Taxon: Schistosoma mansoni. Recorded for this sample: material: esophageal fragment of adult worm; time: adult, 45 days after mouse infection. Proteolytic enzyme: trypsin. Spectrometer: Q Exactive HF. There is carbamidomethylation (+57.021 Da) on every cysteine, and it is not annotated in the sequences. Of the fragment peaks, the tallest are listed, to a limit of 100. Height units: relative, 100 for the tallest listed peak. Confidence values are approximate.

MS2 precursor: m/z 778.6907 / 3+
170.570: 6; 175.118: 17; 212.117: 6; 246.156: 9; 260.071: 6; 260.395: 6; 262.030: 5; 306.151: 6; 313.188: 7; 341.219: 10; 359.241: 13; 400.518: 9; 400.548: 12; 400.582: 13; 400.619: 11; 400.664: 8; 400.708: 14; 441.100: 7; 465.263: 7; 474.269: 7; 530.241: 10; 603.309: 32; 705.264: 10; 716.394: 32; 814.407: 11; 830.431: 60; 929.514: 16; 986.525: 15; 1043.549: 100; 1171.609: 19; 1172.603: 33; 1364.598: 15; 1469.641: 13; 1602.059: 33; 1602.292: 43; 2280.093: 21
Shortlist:
1. SCGGPVM(+15.99)IGCQQGGVNIEDIAR [0.99]
Molecular formula: C93H156N30O34S3
Monoisotopic mass: 2333.0562 Da
Precursor mass error: -2.6 ppm
Bonds covered: 12 of 21
Source protein: Succinate--CoA ligase [ADP-forming] subunit beta, mitochondrial (A0A3Q0KS94)
Protein positions: 160-181
Protein's organism: Schistosoma mansoni
Order not shown by the fragments: S1-M7, I8-Q11
Ion assignments: y1 = 175.118 | y2 = 246.156 | y3 = 359.241 | y4 = 474.269 | y5 = 603.309 | y6 = 716.394 | y7 = 830.431 | y8 = 929.514 | y8²⁺ = 465.263 | y9 = 986.525 | y10 = 1043.549 | y11 = 1171.609 | b7 = 705.264